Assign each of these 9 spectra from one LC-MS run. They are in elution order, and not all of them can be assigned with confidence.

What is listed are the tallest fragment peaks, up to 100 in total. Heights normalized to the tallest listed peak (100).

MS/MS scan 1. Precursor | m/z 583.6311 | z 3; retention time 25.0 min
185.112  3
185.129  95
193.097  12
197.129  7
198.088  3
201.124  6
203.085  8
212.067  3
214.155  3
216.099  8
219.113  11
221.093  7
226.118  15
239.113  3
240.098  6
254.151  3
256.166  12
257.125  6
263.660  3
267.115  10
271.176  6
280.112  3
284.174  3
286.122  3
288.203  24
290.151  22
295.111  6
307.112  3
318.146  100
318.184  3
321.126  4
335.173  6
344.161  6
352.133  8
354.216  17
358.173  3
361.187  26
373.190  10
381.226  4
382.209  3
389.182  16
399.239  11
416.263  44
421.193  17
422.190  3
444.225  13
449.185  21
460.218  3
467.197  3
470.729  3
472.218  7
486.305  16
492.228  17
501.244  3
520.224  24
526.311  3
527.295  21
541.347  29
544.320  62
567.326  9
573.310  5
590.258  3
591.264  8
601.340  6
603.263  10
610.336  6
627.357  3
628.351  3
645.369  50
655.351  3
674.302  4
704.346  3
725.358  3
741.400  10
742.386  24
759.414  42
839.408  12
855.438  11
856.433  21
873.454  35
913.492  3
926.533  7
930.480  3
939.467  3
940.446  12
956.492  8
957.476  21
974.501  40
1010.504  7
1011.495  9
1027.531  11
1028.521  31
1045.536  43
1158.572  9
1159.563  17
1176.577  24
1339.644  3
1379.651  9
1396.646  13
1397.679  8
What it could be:
1) AIAPGYMATNNTQQLR, 99%
Explained peaks: 185.129 = b2; 193.097 = internal GY-28; 198.088 = internal TN-18; 203.085 = internal MA; 216.099 = internal TN; 221.093 = internal GY; 226.118 = internal APG; 256.166 = b3; 257.125 = internal QQ; 267.115 = internal YM-28; 271.176 = y2-17; 288.203 = y2; 295.111 = internal YM; 318.146 = internal PGY; 352.133 = internal GYM; 358.173 = internal TQQ; 389.182 = internal APGY; 399.239 = y3-17; 416.263 = y3; 449.185 = internal PGYM; 467.197 = internal YMAT; 472.218 = internal NTQQ; 520.224 = internal PGYMA; 526.311 = y4-18; 527.295 = y4-17; 544.320 = y4; 573.310 = b6; 627.357 = y5-18; 645.369 = y5; 704.346 = b7; 741.400 = y6-18; 742.386 = y6-17; 759.414 = y6; 855.438 = y7-18; 856.433 = y7-17; 873.454 = y7; 956.492 = y8-18; 957.476 = y8-17; 974.501 = y8; 1027.531 = y9-18; 1028.521 = y9-17; 1045.536 = y9; 1158.572 = y10-18; 1159.563 = y10-17; 1176.577 = y10; 1339.644 = y11; 1379.651 = y12-17

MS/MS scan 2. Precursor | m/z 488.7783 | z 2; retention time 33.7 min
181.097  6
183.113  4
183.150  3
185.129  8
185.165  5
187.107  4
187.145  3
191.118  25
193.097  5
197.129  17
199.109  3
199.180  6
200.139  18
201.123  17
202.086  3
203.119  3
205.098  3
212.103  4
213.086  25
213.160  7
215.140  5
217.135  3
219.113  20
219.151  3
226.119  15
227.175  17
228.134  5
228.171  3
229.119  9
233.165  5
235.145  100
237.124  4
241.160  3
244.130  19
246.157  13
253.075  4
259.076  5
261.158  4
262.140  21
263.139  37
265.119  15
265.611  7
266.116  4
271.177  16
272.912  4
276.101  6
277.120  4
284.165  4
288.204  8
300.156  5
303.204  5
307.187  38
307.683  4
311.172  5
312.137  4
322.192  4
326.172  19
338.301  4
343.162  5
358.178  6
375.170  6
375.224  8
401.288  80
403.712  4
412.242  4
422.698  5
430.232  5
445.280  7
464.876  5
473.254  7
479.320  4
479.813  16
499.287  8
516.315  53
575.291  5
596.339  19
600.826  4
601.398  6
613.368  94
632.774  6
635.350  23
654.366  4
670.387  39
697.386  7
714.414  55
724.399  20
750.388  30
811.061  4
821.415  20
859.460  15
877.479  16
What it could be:
1) VYTPDILR, 99%
Explained peaks: 181.097 = internal TP-18; 199.109 = internal TP; 199.180 = internal IL-28; 201.123 = internal DI-28; 213.086 = internal PD; 227.175 = internal IL; 229.119 = internal DI; 235.145 = a2; 237.124 = internal YT-28; 263.139 = b2; 265.119 = internal YT; 271.177 = y2-17; 288.204 = y2; 307.187 = y5(2+); 326.172 = internal PDI; 401.288 = y3; 499.287 = y4-17; 516.315 = y4; 596.339 = y5-17; 613.368 = y5; 697.386 = y6-17; 714.414 = y6; 877.479 = y7

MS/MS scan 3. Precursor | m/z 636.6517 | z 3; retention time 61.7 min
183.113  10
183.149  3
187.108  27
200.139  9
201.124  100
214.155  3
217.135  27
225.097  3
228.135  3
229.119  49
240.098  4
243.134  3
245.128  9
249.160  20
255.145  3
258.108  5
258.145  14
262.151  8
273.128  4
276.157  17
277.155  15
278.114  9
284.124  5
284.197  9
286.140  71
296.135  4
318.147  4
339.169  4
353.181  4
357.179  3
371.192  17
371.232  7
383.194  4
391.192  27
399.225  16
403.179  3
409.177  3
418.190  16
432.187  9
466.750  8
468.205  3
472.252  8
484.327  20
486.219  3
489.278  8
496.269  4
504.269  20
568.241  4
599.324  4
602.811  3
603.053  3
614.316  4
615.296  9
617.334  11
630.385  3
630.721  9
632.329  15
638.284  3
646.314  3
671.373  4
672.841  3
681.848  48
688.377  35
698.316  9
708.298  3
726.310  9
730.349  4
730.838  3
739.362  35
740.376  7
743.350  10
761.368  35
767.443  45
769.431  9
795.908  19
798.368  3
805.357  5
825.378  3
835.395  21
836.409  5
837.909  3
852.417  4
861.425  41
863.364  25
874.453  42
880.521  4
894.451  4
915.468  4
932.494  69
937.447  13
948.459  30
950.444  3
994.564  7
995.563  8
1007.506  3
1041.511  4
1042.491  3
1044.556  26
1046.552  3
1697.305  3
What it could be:
1) SVMIDASHLPFAQNISR with a sodium ion in place of a proton (+21.982 Da) (unlocalised), 90%
Explained peaks: 187.108 = b2; 245.128 = y2-17; 262.151 = y2; 296.135 = internal ASH; 318.147 = b3; 432.187 = b8(2+); 466.750 = y8(2+); 472.252 = y4-17; 489.278 = y4; 568.241 = b5; 599.324 = y5-18; 617.334 = y5; 646.314 = b12(2+); 688.377 = y6; 698.316 = a7; 708.298 = b7-18; 726.310 = b7; 730.349 = y13-18(2+); 730.838 = y13-17(2+); 739.362 = y13(2+); 795.908 = y14(2+); 852.417 = y15-18(2+); 861.425 = y15(2+); 863.364 = b8; 915.468 = y8-17; 932.494 = y8

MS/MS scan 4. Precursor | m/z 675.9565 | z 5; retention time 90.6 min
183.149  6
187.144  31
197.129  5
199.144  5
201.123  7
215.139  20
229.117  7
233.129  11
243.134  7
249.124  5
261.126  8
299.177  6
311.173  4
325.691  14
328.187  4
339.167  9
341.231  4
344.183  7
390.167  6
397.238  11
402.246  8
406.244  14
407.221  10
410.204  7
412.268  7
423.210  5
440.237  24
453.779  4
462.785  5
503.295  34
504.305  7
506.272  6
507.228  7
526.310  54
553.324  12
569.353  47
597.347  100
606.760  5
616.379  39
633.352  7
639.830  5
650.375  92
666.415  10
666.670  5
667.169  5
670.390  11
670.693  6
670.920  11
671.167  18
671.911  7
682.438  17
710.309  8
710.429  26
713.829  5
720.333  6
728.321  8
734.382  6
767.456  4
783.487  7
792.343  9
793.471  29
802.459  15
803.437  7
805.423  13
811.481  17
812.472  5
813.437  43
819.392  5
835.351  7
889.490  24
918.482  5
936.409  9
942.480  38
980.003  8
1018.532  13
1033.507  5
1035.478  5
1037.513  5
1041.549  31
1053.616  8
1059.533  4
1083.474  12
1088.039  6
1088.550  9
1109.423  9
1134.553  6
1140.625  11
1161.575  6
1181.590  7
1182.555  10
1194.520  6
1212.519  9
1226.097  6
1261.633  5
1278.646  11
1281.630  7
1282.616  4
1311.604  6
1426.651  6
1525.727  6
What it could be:
1) RAIANAITLEFTDGTRFEEVVVEYPIGHAR isolated at M+1, 99%
Explained peaks: 187.144 = internal IT-28; 197.129 = internal IT-18; 199.144 = internal VV; 201.123 = internal EV-28; 215.139 = internal IT; 229.117 = internal EV; 233.129 = internal YP-28; 243.134 = internal LE; 249.124 = internal FT; 261.126 = internal YP; 299.177 = b6(2+); 325.691 = y6(2+); 328.187 = internal EVV; 341.231 = b3; 344.183 = internal TLE; 390.167 = internal EYP; 397.238 = b8-18(2+); 406.244 = b8(2+); 407.221 = y7(2+); 412.268 = b4; 423.210 = y4-17; 440.237 = y4; 453.779 = b9-18(2+); 462.785 = b9(2+); 526.310 = b5; 553.324 = y5; 569.353 = a6; 597.347 = b6; 633.352 = y6-17; 650.375 = y6; 682.438 = a7; 710.429 = b7; 783.487 = a8; 793.471 = b8-18; 811.481 = b8; 813.437 = y7; 942.480 = y8; 980.003 = y17(2+); 1037.513 = y18(2+); 1041.549 = y9; 1053.616 = b10; 1059.533 = b19-18(2+); 1088.039 = y19(2+); 1088.550 = y19(2+) isotope; 1140.625 = y10; 1161.575 = y20(2+); 1226.097 = y21(2+)

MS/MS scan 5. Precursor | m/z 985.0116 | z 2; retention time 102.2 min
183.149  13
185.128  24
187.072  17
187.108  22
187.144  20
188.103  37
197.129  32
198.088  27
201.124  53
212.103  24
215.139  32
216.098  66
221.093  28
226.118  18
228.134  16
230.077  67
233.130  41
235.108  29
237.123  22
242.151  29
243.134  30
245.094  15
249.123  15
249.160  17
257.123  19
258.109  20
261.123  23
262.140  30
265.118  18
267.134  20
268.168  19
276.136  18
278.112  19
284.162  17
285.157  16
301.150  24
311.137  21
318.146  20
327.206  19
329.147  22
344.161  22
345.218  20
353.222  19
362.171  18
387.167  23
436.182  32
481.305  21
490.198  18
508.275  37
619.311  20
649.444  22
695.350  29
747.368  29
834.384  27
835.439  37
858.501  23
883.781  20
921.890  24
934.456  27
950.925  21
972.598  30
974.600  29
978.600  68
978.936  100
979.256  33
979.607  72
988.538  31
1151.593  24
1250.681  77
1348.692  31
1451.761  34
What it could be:
1) NTYGALASLELAQQFVDK isolated at M+1, 70%
Explained peaks: 188.103 = a2; 198.088 = b2-18; 216.098 = b2; 262.140 = y2; 436.182 = b4; 490.198 = b5-17; 508.275 = y4; 619.311 = y5-17; 747.368 = y6-17; 835.439 = y7; 1348.692 = y12

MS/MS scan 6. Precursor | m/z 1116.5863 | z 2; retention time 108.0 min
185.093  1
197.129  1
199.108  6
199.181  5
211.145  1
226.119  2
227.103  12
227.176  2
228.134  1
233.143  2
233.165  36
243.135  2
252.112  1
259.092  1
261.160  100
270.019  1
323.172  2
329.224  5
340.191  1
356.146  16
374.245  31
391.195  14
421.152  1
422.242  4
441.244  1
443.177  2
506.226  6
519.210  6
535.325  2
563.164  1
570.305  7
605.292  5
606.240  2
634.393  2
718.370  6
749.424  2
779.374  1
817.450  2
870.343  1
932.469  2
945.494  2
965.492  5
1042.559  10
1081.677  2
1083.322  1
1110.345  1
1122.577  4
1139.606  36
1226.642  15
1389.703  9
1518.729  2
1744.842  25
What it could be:
1) LFLIPEEYSPPQVLVDTDR isolated at M+1, 99%
Explained peaks: 185.093 = internal SP; 199.108 = internal PE-28; 199.181 = internal LI-28; 211.145 = internal IP; 226.119 = internal PQ; 227.103 = internal PE; 227.176 = internal LI; 228.134 = internal QV; 233.165 = a2; 259.092 = internal EE; 261.160 = b2; 323.172 = internal PPQ; 356.146 = internal PEE; 374.245 = b3; 391.195 = y3; 422.242 = internal PPQV; 506.226 = y4; 519.210 = internal PEEY; 535.325 = internal PPQVL; 570.305 = y10(2+); 605.292 = y5; 606.240 = internal PEEYS; 634.393 = internal PPQVLV; 718.370 = y6; 817.450 = y7; 945.494 = y8; 1042.559 = y9; 1122.577 = y10-17; 1139.606 = y10; 1226.642 = y11; 1389.703 = y12; 1518.729 = y13; 1744.842 = y15

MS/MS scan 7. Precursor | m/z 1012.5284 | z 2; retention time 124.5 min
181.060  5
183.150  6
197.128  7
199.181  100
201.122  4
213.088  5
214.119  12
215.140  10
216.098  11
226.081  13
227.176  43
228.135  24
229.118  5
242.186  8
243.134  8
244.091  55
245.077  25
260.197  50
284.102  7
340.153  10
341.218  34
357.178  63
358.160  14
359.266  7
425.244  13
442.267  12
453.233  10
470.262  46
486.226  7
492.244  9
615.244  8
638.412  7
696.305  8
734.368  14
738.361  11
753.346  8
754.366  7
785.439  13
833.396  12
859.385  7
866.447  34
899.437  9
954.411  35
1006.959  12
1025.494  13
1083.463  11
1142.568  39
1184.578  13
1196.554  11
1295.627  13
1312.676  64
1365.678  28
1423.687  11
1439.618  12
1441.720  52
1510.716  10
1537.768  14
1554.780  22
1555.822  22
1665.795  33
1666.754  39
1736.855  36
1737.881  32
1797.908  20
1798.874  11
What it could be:
1) IINELEGIFEGAGWNVIK with a sodium ion in place of a proton (+21.982 Da); the site is not settled, 90%
Explained peaks: 199.181 = a2; 214.119 = internal NV; 215.140 = internal EL-28; 216.098 = internal NE-28; 226.081 = internal NE-18; 227.176 = b2; 228.135 = internal IN; 242.186 = y2-18; 243.134 = internal EL; 244.091 = internal NE; 260.197 = y2; 341.218 = b3; 357.178 = internal INE; 359.266 = y3; 442.267 = a4; 453.233 = b4-17; 470.262 = b4; 899.437 = y16(2+); 1142.568 = y10; 1295.627 = y12-17; 1312.676 = y12; 1365.678 = b13; 1423.687 = y13-18; 1441.720 = y13; 1537.768 = y14-17; 1554.780 = y14; 1665.795 = b15; 1797.908 = y16

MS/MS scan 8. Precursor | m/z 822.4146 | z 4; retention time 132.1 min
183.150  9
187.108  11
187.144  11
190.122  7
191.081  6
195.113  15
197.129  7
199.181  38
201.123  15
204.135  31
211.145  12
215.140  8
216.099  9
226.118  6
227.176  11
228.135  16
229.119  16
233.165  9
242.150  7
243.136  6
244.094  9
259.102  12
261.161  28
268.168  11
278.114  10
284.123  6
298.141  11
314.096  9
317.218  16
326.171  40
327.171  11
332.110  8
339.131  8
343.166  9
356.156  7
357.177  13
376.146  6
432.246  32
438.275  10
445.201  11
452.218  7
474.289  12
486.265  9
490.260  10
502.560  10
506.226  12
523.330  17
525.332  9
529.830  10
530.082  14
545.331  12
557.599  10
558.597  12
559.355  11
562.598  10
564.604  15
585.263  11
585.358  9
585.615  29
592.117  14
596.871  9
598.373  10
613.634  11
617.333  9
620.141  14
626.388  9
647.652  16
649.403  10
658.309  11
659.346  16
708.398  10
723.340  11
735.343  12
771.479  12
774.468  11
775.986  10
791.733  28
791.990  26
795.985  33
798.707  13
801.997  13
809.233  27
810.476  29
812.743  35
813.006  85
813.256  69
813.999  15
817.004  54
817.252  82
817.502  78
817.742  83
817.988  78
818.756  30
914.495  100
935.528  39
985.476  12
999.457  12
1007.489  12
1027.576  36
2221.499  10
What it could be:
1) SGNPLDSVTQMGAQVSHGQLETILNYIDIGK isolated at M+1, 40%
2) SGNPLDSVTQ(deam)MGAQVSHGQLETILNYIDIGK, 15%
3) SGNPLDSVTQMGAQVSHGQ(deam)LETILNYIDIGK, 15%
4) SGNPLDSVTQMGAQ(deam)VSHGQLETILNYIDIGK, 10%
Either deamidation, or the instrument picked a heavier isotope.
Explained peaks (best match): 187.108 = y2-17; 204.135 = y2; 259.102 = b3; 317.218 = y3; 339.131 = b4-17; 356.156 = b4; 432.246 = y4; 452.218 = b5-17; 545.331 = y5; 708.398 = y6; 935.528 = y8; 999.457 = b10

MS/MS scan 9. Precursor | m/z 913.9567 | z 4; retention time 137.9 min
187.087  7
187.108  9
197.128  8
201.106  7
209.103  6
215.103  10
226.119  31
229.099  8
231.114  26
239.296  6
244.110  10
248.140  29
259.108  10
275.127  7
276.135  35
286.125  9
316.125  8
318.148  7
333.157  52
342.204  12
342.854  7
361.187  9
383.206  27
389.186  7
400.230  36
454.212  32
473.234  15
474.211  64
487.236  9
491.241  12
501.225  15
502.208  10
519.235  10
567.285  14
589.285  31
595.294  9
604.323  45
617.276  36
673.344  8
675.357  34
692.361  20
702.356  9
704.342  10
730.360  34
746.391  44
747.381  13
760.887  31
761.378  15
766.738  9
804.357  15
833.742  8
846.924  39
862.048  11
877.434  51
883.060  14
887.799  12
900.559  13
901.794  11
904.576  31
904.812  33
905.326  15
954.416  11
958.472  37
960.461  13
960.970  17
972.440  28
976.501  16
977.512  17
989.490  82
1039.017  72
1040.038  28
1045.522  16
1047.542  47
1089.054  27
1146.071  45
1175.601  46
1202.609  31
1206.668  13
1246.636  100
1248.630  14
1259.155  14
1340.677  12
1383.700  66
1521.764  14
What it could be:
1) QFGWPMGPAYLLDVVGIDTAHHAQAVMAAGFPQR isolated at M+1, 99%
Explained peaks: 187.108 = internal DV-28; 201.106 = internal PM-28; 209.103 = internal AH; 215.103 = internal DV; 226.119 = internal PQ; 229.099 = internal PM; 244.110 = internal GW; 248.140 = a2; 259.108 = b2-17; 275.127 = internal HH; 276.135 = b2; 286.125 = internal PMG; 316.125 = b3-17; 333.157 = b3; 342.204 = internal LLD; 383.206 = y3-17; 400.230 = y3; 454.212 = internal PMGPA; 491.241 = a4; 501.225 = b4-18; 502.208 = b4-17; 519.235 = b4; 604.323 = y5; 617.276 = internal PMGPAY; 675.357 = y6; 746.391 = y7; 760.887 = y14(2+); 804.357 = b7; 846.924 = y16(2+); 877.434 = y8; 960.970 = y18(2+); 972.440 = b9; 976.501 = y9; 977.512 = y9 isotope; 989.490 = y19(2+); 1039.017 = y20(2+); 1047.542 = y10; 1146.071 = y22(2+); 1175.601 = y11; 1202.609 = y23(2+); 1246.636 = y12; 1259.155 = y24(2+); 1340.677 = y25(2+); 1383.700 = y13

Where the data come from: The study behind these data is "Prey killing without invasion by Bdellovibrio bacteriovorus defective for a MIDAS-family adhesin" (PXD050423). Proteomics of empty E. coli prey bdelloplasts left after predation by a Bdellovibrio bacteriovorus mutant lacking the MIDAS adhesin gene bd0875. The aim was to show that predator proteins secreted during failed invasion remain in the dead prey. A single enriched sample was analysed. The digesting enzyme was trypsin. The spectra come from Q Exactive, and fragmentation was by HCD.